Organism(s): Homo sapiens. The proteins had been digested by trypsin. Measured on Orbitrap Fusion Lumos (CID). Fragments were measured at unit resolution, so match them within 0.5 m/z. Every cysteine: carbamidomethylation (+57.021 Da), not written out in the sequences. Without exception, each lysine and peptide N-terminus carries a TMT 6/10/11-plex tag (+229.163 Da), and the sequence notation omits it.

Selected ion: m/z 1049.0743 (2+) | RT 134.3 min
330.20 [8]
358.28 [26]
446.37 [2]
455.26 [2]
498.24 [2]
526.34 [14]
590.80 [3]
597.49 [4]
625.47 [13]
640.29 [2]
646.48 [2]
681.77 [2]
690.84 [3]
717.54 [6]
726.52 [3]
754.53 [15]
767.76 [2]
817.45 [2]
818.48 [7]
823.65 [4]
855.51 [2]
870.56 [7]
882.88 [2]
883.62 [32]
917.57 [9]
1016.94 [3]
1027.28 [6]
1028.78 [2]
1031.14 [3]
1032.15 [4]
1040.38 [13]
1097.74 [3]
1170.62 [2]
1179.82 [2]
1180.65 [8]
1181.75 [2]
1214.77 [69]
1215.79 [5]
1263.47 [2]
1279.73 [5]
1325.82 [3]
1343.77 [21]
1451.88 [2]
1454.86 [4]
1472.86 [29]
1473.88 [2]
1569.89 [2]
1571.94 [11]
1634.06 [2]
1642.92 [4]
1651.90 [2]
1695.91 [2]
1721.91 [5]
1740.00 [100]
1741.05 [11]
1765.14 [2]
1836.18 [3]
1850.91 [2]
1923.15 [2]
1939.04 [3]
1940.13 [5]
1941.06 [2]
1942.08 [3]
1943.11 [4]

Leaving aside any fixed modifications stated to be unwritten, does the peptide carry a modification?
No.

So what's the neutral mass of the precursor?
The expression (m/z − 1.00728) × 2 evaluates to 2096.134 Da.

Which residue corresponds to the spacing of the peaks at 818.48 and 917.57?
The two peaks differ by 99.09; this matches valine (V), residue mass 99.07.

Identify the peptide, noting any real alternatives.
QPAVEEPAEVTATVLASR, probability 0.99

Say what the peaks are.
[(446.37, "y4"), (646.48, "y6"), (717.54, "y7"), (818.48, "y8"), (917.57, "y9"), (1214.77, "y12"), (1343.77, "y13"), (1472.86, "y14"), (1571.94, "y15"), (1642.92, "y16"), (1740.00, "y17"), (870.56, "y17++"), (358.28, "b1"), (455.26, "b2"), (526.34, "b3"), (625.47, "b4"), (754.53, "b5"), (883.62, "b6"), (1180.65, "b9"), (1279.73, "b10"), (1451.88, "b12"), (1651.90, "b14"), (1836.18, "b16"), (1923.15, "b17"), (1325.82, "y13-H2O"), (1454.86, "y14-H2O"), (1721.91, "y17-H2O"), (1634.06, "b14-H2O"), (330.20, "a1"), (597.49, "a4"), (726.52, "a5"), (855.51, "a6"), (1040.38, "prec-H2O++"), (1181.75, "b9 isotope"), (1215.79, "y12 isotope"), (1473.88, "y14 isotope"), (1741.05, "y17 isotope")]

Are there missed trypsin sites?
None.

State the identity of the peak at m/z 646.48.
m/z 646.48 represents y6, namely the last 6 residues (TVLASR), charge 1+.

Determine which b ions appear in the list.
b1, b2, b3, b4, b5, b6, b9, b10, b12, b14, b16 and b17.